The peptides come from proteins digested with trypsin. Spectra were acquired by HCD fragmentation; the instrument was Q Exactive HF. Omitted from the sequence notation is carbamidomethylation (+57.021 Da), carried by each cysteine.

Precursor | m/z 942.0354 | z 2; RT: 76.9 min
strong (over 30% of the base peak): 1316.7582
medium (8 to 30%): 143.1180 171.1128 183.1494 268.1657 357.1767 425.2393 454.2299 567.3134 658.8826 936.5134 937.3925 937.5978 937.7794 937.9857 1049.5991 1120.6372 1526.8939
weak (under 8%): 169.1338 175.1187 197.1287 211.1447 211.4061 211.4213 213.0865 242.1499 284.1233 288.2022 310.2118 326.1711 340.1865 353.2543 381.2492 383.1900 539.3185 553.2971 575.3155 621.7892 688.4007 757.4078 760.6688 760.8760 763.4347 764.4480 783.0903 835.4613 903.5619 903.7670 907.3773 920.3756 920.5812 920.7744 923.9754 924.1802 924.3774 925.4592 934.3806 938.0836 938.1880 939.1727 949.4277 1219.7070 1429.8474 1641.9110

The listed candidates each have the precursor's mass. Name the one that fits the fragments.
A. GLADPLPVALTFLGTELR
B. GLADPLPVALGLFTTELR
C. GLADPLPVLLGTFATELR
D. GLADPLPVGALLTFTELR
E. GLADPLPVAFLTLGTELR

A, sequence GLADPLPVALTFLGTELR. Matched b and y ions by option: 20 for A, 17 for B, 15 for C, 15 for D and 18 for E.

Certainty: 99%
Explained peaks: 1316.7582 y12, 1120.6372 y10, 567.3134 b6, 1526.8939 y14, 936.5134 y8, 171.1128 b2, 658.8826 y12++, 1049.5991 y9, 454.2299 b5, 183.1494 PL-CO internal, 143.1180 a2, 357.1767 b4, 268.1657 PVA internal, 242.1499 b3, 211.1447 PL internal, 835.4613 y7, 575.3155 y5, 1429.8474 y13, 169.1338 PV-CO internal, 381.2492 LPVA internal, 1219.7070 y11, 197.1287 PV internal, 326.1711 DPL internal, 688.4007 y6, 288.2022 y2, 539.3185 a6, 175.1187 y1, 284.1233 ADP internal, 310.2118 LPV internal, 1641.9110 y15, 763.4347 b8, 213.0865 DP internal